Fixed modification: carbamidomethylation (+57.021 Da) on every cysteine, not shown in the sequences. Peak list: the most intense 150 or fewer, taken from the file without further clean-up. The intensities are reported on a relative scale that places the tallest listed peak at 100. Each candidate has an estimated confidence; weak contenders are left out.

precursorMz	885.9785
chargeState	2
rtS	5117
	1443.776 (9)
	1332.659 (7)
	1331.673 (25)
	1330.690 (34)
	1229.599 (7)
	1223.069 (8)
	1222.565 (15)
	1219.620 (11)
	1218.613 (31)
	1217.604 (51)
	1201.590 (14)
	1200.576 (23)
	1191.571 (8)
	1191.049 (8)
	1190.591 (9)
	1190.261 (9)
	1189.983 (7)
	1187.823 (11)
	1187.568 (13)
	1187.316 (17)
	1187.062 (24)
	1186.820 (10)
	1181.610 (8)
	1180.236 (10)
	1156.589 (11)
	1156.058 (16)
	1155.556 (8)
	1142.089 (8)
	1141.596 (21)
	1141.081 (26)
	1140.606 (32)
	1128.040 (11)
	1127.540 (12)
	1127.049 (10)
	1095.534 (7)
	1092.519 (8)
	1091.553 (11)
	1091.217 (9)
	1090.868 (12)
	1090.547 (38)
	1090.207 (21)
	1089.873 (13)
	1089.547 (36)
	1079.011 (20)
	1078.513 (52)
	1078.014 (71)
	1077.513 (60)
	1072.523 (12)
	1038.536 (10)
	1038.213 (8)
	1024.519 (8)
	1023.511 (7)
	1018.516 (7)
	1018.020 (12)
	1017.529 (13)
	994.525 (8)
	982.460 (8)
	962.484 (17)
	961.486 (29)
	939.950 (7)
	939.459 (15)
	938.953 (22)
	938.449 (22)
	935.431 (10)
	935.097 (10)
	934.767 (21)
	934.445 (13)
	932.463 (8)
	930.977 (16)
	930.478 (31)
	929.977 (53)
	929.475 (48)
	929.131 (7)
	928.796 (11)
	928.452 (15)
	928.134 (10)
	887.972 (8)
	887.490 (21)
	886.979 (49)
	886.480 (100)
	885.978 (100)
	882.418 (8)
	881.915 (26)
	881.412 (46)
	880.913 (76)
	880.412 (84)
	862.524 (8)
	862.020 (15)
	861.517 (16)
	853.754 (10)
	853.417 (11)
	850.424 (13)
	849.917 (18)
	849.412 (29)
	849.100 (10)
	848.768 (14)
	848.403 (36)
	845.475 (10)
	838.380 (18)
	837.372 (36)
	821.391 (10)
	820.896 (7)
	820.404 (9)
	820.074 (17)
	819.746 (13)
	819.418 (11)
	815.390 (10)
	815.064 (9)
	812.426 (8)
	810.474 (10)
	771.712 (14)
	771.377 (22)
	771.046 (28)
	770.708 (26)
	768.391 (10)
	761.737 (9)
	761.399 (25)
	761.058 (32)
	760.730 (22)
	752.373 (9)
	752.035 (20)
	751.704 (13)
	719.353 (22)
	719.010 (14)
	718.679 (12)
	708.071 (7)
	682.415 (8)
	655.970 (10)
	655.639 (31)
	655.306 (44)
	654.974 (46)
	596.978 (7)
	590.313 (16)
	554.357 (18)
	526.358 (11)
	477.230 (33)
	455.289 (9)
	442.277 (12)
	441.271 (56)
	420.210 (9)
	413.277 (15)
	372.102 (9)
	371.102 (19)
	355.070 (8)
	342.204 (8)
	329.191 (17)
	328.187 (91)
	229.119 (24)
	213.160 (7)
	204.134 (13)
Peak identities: y2 at 204.134; y4 at 420.210; y5 at 477.230; y6 at 590.313; y7 at 719.353; y8 at 848.403; y9 at 961.486; y10 at 1089.547; y11 at 1217.604; y12 at 1330.690; y13 at 1443.776; b2 at 229.119; b3 at 328.187; b4 at 441.271; b5 at 554.357; b6 at 682.415; b7 at 810.474; y10-NH3 at 1072.523; y11-NH3 at 1200.576; a4 at 413.277; a5 at 526.358; p++ at 885.978; b3 isotope at 329.191; b4 isotope at 442.277; y8 isotope at 849.412; p++ isotope at 886.480; p++ 2nd isotope at 886.979; y9 isotope at 962.484; y10 isotope at 1090.547; y10 2nd isotope at 1091.553; y11 isotope at 1218.613; y11 2nd isotope at 1219.620
Possible identities:
  IDVLLQQIEELGSEGK - high
PTMs: none
Monoisotopic mass: 1769.9411 Da
Precursor mass error: +0.8 ppm
Explained intensity: 32%
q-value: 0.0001
Precursor neutral mass: 1769.942 Da
Stretches of unproven order: I1-D2, S13-E14, G15-K16

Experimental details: Sample organism: Rattus norvegicus. Recorded for this sample: strain: Sprague-Dawley; material: primary hippocampal neurons; extract: streptavidin pull-down of biotinylated proteins. Proteolysis was carried out with trypsin. The spectra were recorded with HCD fragmentation.